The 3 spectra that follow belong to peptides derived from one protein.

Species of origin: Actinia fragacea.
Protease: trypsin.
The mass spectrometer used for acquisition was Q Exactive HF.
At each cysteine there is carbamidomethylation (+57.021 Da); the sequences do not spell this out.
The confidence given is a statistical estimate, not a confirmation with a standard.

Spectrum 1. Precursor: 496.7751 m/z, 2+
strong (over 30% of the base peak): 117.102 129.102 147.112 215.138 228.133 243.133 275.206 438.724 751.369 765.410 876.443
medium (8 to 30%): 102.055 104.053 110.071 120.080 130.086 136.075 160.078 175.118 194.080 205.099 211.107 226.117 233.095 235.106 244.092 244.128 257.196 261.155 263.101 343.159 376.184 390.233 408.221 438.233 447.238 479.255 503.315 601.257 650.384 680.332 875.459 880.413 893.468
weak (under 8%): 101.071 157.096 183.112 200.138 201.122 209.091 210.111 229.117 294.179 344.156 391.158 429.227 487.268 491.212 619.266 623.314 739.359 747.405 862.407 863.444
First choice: VQDFLDKK
Confidence: almost certain, 99%
Peak annotations: 147.112 is y1, 275.206 is y2, 390.233 is y3, 503.315 is y4, 650.384 is y5, 765.410 is y6, 893.468 is y7, 447.238 is y7++, 228.133 is b2, 343.159 is b3, 129.102 is y1-H2O, 130.086 is y1-NH3, 257.196 is y2-H2O, 747.405 is y6-H2O, 875.459 is y7-H2O, 876.443 is y7-NH3, 438.233 is y7-H2O++, 438.724 is y7-NH3++, 211.107 is b2-NH3, 200.138 is a2, 201.122 is int. LD-CO, 229.117 is int. LD, 235.106 is int. DF-CO, 244.092 is int. QD, 244.128 is int. DK, 263.101 is int. DF, 376.184 is int. DFL, 391.158 is int. QDF, 491.212 is int. DFLD, 101.071 is imm(Q), 120.080 is imm(F)

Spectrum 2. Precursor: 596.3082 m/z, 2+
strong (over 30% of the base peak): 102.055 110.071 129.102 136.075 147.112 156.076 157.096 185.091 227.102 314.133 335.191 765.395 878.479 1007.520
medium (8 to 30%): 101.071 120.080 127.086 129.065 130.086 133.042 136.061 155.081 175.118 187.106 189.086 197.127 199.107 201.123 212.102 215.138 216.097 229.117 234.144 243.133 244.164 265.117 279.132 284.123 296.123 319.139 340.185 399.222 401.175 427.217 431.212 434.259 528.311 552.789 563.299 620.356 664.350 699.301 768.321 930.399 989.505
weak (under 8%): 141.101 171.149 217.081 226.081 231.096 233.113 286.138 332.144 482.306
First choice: SPEITTEVTSK
Confidence: almost certain, 99%
Peak annotations: 147.112 is y1, 234.144 is y2, 335.191 is y3, 434.259 is y4, 563.299 is y5, 664.350 is y6, 765.395 is y7, 878.479 is y8, 1007.520 is y9, 552.789 is y10++, 185.091 is b2, 314.133 is b3, 427.217 is b4, 129.102 is y1-H2O, 130.086 is y1-NH3, 989.505 is y9-H2O, 296.123 is b3-H2O, 157.096 is a2, 286.138 is a3, 399.222 is a4, 189.086 is int. TS, 197.127 is int. IT-H2O, 199.107 is int. PE-CO, 201.123 is int. VT, 215.138 is int. IT, 227.102 is int. PE, 229.117 is int. EV, 231.096 is int. TE, 243.133 is int. EI, 332.144 is int. TTE, 340.185 is int. PEI, 431.212 is int. TTEV, 102.055 is imm(E)

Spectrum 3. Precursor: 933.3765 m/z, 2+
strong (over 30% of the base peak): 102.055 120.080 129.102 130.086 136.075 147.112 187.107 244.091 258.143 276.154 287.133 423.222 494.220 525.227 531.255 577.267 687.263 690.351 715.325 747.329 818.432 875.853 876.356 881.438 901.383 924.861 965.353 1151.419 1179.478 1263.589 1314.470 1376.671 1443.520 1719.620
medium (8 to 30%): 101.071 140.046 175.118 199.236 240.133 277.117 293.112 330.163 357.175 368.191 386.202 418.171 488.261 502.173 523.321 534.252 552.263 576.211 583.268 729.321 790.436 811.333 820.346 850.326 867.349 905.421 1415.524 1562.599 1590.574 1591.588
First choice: DEGRNDYDGEYEFEK
Confidence: almost certain, 99%
Peak annotations: 147.112 is y1, 276.154 is y2, 423.222 is y3, 552.263 is y4, 715.325 is y5, 901.383 is y7, 1179.478 is y9, 811.333 is y13++, 875.853 is y14++, 687.263 is b6, 850.326 is b7, 965.353 is b8, 1151.419 is b10, 576.211 is b10++, 1314.470 is b11, 1443.520 is b12, 1590.574 is b13, 1719.620 is b14, 129.102 is y1-H2O, 130.086 is y1-NH3, 258.143 is y2-H2O, 534.252 is y4-H2O, 867.349 is y14-NH3++, 1415.524 is a12, 1562.599 is a13, 924.861 is parent-NH3++, 277.117 is int. EF, 293.112 is int. EY, 102.055 is imm(E), 120.080 is imm(F), 136.075 is imm(Y), 876.356 is y14++ isotope, 1591.588 is b13 isotope

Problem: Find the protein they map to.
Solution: Protein disulfide-isomerase (LOC116295368, A0A6P8I2E5, Actinia tenebrosa).

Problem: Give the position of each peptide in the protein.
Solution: DEGRNDYDGEYEFEK (206-220), SPEITTEVTSK (328-338), VQDFLDKK (340-347).

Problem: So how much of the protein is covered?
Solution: 34 out of 517 residues (7%).